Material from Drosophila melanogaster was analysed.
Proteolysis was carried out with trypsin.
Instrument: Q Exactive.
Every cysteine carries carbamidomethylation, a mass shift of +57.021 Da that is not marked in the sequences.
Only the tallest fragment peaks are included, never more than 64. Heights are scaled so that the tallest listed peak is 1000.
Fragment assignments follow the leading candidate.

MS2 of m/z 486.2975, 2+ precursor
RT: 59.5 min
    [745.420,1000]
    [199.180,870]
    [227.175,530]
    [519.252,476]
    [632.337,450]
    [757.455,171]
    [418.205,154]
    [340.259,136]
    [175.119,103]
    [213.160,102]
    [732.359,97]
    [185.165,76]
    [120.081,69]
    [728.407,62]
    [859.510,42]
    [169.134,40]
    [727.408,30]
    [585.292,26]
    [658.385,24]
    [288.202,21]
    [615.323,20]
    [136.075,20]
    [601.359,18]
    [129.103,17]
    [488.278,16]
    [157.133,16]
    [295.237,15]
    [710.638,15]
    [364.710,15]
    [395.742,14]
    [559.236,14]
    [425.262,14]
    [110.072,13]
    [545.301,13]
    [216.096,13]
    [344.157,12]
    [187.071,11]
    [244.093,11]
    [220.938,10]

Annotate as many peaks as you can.
y(1): 175.12
int. GE: 187.07
a(2): 199.18
int. TGG: 216.10
b(2): 227.18
int. GGE: 244.09
b(3): 340.26
y(3)-17: 344.16
y(4): 418.21
y(5): 519.25
y(6): 632.34
y(7)-18: 727.41
y(7): 745.42

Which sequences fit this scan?
  LILLTGGER (98%)

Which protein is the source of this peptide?
AT25667p (CG5122, Q8MSL6), residues 1245 to 1253; it is shared, with other genes numbering 1.

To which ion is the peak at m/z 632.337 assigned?
The m/z 632.337 peak is y(6), meaning the last 6 residues (LTGGER), charge 1+.

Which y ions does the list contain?
y1, y4, y5, y6 and y7.

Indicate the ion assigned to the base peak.
m/z 745.420 corresponds to y(7), i.e. the last 7 residues (LLTGGER), charge 1+.